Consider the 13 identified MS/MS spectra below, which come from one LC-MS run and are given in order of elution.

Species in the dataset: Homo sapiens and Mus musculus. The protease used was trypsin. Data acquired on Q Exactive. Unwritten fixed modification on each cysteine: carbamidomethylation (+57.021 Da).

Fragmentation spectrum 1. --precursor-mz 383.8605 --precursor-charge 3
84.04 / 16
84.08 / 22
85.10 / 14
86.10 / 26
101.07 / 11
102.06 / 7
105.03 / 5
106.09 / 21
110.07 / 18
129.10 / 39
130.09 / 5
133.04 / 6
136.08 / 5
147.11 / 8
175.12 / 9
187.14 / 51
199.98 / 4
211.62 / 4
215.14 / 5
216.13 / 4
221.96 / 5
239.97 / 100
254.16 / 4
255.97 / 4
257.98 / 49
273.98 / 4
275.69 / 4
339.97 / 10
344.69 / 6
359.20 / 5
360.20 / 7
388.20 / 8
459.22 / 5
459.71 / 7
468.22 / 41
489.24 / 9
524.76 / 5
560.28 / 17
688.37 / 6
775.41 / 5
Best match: TLCSKAENAR, 99%
PTMs: only the fixed ones; Calculated mass: 1148.5608 Da; Bonds covered: 8 of 9
Explained peaks: a2 187.14, y8++ 468.22, Imm-L/I 86.10, Imm-K-NH3 84.08, y5 560.28, Imm-E-H2O 84.04, y4 489.24, y1 175.12, y7++ 388.20, Imm-E 102.06, y3 360.20, y8-NH3++ 459.71, Imm-C(cam) 133.04, y6 688.37, y6++ 344.69, b2 215.14, y9++ 524.76, y7 775.41, y8-H2O++ 459.22

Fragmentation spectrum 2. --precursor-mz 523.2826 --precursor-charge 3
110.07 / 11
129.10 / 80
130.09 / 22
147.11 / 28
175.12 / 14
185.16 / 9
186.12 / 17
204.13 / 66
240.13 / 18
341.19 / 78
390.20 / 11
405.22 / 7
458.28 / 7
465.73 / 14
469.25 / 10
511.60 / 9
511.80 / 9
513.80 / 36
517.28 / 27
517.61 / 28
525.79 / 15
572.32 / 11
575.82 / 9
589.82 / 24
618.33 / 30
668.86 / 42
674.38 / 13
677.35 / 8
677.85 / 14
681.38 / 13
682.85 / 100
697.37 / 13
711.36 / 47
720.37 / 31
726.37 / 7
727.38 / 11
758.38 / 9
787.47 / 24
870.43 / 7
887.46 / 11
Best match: VGRRPDQQLQGEGK, 99%
PTMs: none; Calculated mass: 1566.8227 Da; Bonds covered: 8 of 13
Explained peaks: b12++ 682.85, a2 129.10, b6++ 341.19, y2 204.13, b13++ 711.36, b11++ 618.33, precursor-NH3+++ 517.61, y1 147.11, precursor-H2O+++ 517.28, b10++ 589.82, y1-NH3 130.09, y2-H2O 186.12, b9++ 525.79, y12-H2O++ 697.37, b6 681.38, y4 390.20, y8 887.46, b8++ 469.25, y13-NH3++ 726.37, b7++ 405.22, y8-NH3 870.43

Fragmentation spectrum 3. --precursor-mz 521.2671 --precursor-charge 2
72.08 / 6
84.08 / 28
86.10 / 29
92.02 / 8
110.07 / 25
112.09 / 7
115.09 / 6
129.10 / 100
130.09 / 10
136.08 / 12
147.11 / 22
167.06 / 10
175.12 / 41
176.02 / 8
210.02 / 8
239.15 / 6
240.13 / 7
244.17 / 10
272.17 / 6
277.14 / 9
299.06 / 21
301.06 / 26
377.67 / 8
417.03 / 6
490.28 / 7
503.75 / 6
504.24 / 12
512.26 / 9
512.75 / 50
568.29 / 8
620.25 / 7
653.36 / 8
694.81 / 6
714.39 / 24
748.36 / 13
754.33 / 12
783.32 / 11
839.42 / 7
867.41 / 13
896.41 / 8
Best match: HREEMALR, 99%
PTMs: none; Calculated mass: 1040.5185 Da; Bonds covered: 4 of 7
Explained peaks: precursor-NH3++ 512.75, y1 175.12, Imm-L/I 86.10, Imm-H 110.07, y6 748.36, b7 867.41, b6 754.33, precursor-H2O++ 512.26, b2-NH3 277.14, b6++ 377.67, Imm-R-NH3 112.09, a7 839.42, y4 490.28

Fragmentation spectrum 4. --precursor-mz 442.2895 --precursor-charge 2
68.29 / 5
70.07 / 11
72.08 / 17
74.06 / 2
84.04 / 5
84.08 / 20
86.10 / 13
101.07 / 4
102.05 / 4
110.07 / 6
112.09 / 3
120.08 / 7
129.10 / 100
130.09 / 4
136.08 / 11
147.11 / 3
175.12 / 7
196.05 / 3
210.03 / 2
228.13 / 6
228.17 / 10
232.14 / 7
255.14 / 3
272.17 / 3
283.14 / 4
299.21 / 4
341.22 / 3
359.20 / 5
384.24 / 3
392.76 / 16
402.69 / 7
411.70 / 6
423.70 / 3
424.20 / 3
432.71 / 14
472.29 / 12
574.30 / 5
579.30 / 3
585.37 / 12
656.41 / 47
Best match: VKAIISPR, 99%
PTMs: none; Calculated mass: 882.5651 Da; Bonds covered: 7 of 7
Explained peaks: y6 656.41, Imm-K-NH3 84.08, Imm-V 72.08, y7++ 392.76, Imm-L/I 86.10, y5 585.37, y4 472.29, Imm-P 70.07, b2 228.17, y1 175.12, y4-NH3++ 228.13, y3 359.20, b3 299.21, y2-NH3 255.14, Imm-R-NH3 112.09, y7-NH3++ 384.24, y2 272.17

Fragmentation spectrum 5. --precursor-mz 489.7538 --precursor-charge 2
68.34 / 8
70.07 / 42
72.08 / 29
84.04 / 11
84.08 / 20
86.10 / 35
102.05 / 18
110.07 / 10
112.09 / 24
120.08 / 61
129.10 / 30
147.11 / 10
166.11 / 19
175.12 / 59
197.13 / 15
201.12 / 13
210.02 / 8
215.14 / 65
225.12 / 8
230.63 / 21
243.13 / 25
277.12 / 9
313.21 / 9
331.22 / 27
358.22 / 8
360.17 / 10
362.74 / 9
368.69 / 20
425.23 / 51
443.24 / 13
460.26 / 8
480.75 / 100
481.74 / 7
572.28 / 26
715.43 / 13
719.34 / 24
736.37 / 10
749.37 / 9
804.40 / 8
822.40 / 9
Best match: ELFEERR, 99%
PTMs: none; Calculated mass: 977.4930 Da; Bonds covered: 5 of 6
Explained peaks: precursor-H2O++ 480.75, a2 215.14, Imm-F 120.08, y1 175.12, y6++ 425.23, Imm-L/I 86.10, y2 331.22, y4-NH3 572.28, b2 243.13, Imm-R-NH3 112.09, y5-NH3 719.34, y5++ 368.69, a1 102.05, y3-NH3 443.24, Imm-E-H2O 84.04, y5 736.37, y5-NH3++ 360.17, y2-H2O 313.21, internal FE 277.12, b6 804.40, y3 460.26, b2-H2O 225.12

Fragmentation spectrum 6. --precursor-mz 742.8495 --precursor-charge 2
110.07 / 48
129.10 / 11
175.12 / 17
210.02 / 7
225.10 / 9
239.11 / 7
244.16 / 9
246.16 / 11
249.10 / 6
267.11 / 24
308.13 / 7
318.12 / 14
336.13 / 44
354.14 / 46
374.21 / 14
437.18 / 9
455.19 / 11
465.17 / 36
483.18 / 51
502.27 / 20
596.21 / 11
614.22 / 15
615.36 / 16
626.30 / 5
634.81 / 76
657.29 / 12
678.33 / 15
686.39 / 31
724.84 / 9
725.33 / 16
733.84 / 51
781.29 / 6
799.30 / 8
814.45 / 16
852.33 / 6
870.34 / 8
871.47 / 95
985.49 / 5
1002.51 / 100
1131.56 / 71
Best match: ESHEMGQALQQAR, 99%
PTMs: none; Calculated mass: 1483.6838 Da; Bonds covered: 12 of 12
Explained peaks: y9 1002.51, y8 871.47, y11++ 634.81, y10 1131.56, b4 483.18, precursor-H2O++ 733.84, Imm-H 110.07, b3 354.14, b6++ 336.13, b4-H2O 465.17, y6 686.39, internal HE 267.11, y4 502.27, y1 175.12, y7 814.45, y5 615.36, y12++ 678.33, b5 614.22, y3 374.21, a4 455.19, y2 246.16, b5-H2O 596.21, internal SH 225.10, b7 799.30, b8 870.34, internal HE-CO 239.11, b7-H2O 781.29, internal HE-H2O 249.10, b8-H2O 852.33, y9-NH3 985.49, y11-NH3++ 626.30

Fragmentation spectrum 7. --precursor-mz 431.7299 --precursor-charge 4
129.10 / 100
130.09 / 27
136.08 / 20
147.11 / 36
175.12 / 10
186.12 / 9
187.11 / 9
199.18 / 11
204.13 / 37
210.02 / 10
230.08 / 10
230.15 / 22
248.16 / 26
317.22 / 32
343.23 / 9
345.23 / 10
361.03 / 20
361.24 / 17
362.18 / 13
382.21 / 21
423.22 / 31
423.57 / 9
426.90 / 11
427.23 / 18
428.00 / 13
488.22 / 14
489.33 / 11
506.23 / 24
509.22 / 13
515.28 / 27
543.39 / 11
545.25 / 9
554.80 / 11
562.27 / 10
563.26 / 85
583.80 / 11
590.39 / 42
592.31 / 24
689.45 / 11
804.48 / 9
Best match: QLHSGGPENDVTKITK, 99%
PTMs: none; Calculated mass: 1722.8901 Da; Bonds covered: 8 of 15
Explained peaks: y1-H2O 129.10, b6-NH3 563.26, y5 590.39, y1 147.11, y9-H2O++ 515.28, y1-NH3 130.09, y2 248.16, b5-NH3 506.23, y2-H2O 230.15, y10+++ 382.21, precursor-H2O++++ 427.23, y3 361.24, b3-NH3 362.18, b10-H2O++ 509.22, y4 489.33, y6 689.45, y6++ 345.23, internal ND 230.08, b6-H2O 562.27, y3-H2O 343.23, y7 804.48

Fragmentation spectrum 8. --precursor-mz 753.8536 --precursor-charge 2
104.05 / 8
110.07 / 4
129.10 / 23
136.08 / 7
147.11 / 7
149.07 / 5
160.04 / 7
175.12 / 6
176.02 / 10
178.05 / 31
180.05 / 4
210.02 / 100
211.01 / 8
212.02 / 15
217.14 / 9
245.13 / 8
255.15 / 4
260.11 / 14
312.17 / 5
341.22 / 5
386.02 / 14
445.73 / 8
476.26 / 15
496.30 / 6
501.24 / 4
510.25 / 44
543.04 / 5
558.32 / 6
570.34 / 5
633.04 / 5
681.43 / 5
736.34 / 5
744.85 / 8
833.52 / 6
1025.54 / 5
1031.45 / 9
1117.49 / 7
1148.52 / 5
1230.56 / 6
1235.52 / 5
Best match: MQIDEREEFGPR, 99%
PTMs: none; Calculated mass: 1505.6933 Da; Bonds covered: 6 of 11
Explained peaks: y8++ 510.25, y4 476.26, b2 260.11, b8 1031.45, y7++ 445.73, Imm-M 104.05, precursor-H2O++ 744.85, y9-NH3 1117.49, y1 175.12, y10-NH3 1230.56, b10 1235.52, y3-NH3 312.17, y8-H2O++ 501.24, y2-NH3 255.15

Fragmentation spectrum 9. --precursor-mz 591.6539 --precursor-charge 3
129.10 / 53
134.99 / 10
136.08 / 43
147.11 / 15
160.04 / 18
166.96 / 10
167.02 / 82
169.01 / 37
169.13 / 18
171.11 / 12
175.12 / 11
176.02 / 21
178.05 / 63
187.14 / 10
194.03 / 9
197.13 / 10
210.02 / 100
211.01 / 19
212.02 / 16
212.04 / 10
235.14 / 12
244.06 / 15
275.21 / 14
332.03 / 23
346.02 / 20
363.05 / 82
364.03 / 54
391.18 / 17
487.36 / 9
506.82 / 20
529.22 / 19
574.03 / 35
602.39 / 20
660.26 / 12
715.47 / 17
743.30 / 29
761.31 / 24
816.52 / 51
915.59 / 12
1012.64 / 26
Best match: TPSNEMTPVTIDLVKK, 99%
PTMs: none; Calculated mass: 1771.9390 Da; Bonds covered: 10 of 15
Explained peaks: y1-H2O 129.10, y7 816.52, b7-H2O 743.30, y9 1012.64, b7 761.31, y5 602.39, y9++ 506.82, b5 529.22, y6 715.47, y1 147.11, y2 275.21, a2 171.11, b6 660.26, y8 915.59, y4 487.36

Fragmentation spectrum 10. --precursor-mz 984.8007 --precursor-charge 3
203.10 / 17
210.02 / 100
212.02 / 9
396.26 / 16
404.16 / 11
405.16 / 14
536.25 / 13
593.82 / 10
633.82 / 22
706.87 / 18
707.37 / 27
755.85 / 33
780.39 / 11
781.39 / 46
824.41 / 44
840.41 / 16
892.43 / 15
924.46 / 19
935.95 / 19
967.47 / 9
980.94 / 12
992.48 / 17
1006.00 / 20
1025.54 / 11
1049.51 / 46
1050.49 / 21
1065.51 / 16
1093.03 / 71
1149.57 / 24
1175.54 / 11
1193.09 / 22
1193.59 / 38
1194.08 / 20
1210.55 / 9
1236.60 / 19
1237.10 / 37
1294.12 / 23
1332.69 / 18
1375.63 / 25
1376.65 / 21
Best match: TTYDSSLSSYTVPLEKDNSEEFRQR, 90%
PTMs: none; Calculated mass: 2951.3785 Da; Bonds covered: 11 of 24
Explained peaks: y18++ 1093.03, y17++ 1049.51, y13++ 824.41, y20++ iso1 1193.59, y21++ iso1 1237.10, y23++ 1375.63, y19++ 1149.57, y22++ 1294.12, y20++ 1193.09, y16++ 1006.00, y15++ 924.46, y21++ 1236.60, b2 203.10, b18-H2O++ 992.48, y8 1065.51

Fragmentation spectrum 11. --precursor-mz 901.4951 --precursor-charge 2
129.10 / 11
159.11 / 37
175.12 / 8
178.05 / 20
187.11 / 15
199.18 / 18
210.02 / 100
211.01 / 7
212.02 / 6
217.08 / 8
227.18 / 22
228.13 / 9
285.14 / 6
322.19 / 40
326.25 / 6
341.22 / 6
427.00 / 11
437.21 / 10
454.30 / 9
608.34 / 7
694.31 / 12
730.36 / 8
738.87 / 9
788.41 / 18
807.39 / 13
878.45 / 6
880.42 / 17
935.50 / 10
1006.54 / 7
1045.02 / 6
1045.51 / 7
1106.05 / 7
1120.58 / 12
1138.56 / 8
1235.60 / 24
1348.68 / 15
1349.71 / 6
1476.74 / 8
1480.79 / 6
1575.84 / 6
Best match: LIVQIDNAKLAADDFR, 99%
PTMs: none; Calculated mass: 1800.9734 Da; Bonds covered: 12 of 15
Explained peaks: y2 322.19, y11 1235.60, b2 227.18, y14++ 788.41, a2 199.18, y12 1348.68, y7 807.39, y6 694.31, y10 1120.58, y8 935.50, y3 437.21, internal VQ 228.13, b4 454.30, y13++ 738.87, y13-NH3++ 730.36, y13 1476.74, y1 175.12, y9 1006.54, b14 1480.79, b3 326.25

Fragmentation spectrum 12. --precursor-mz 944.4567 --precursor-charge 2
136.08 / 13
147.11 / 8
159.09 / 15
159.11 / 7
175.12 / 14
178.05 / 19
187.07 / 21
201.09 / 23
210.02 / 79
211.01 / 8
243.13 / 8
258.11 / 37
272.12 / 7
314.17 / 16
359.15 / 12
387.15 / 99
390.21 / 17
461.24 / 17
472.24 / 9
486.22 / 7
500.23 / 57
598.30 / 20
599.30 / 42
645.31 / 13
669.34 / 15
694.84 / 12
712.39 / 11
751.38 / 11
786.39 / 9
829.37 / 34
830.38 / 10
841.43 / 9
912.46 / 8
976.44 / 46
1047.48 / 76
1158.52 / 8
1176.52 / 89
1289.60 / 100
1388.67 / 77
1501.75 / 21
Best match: DAAEIVLEAFCAHASQR, 99%
PTMs: only the fixed ones; Calculated mass: 1886.8945 Da; Bonds covered: 14 of 16
Explained peaks: y11 1289.60, b4 387.15, y10 1176.52, y12 1388.67, y9 1047.48, b5 500.23, y8 976.44, b6 599.30, b3 258.11, y7 829.37, internal AE 201.09, y13 1501.75, b2 187.07, y5 598.30, y4 461.24, y3 390.21, internal AEI 314.17, y6 669.34, y1 175.12, y11++ 645.31, y12++ 694.84, a4 359.15, y13++ 751.38, b7 712.39, a5 472.24, b8 841.43, b9 912.46, y10-H2O 1158.52, internal EI 243.13, internal AAE 272.12

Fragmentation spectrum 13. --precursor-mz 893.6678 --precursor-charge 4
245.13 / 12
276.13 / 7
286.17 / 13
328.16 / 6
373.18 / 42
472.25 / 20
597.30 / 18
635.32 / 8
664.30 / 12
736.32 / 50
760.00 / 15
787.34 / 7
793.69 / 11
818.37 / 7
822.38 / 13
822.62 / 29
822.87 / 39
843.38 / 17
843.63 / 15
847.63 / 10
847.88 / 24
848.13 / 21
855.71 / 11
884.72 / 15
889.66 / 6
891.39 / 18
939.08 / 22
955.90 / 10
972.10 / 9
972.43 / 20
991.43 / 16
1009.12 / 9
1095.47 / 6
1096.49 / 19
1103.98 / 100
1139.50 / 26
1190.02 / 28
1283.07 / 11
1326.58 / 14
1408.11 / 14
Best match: IATPFQVYSWTAPQAEHAMDCVRAEDAYTSR, 99%
PTMs: only the fixed ones; Calculated mass: 3570.6296 Da; Bonds covered: 15 of 30
Explained peaks: y19++ 1103.98, y19+++ 736.32, internal PFQ 373.18, y21++ 1190.02, y20++ 1139.50, y29++++ iso1 847.88, y24+++ 939.08, y29++++ iso2 848.13, y25+++ iso1 972.43, internal PFQV 472.25, y5 597.30, y15++ 891.39, y17++ 991.43, y23+++ 884.72, y20+++ 760.00, y23++ 1326.58, y24++ 1408.11, b3 286.17, y2-NH3 245.13, y11++ 664.30, y21+++ 793.69, y22++ 1283.07, y22+++ 855.71, y29++++ 847.63, y16++ 955.90, y25+++ 972.10, internal PFQVY 635.32, y13++ 787.34, internal FQ 276.13, y19-NH3++ 1095.47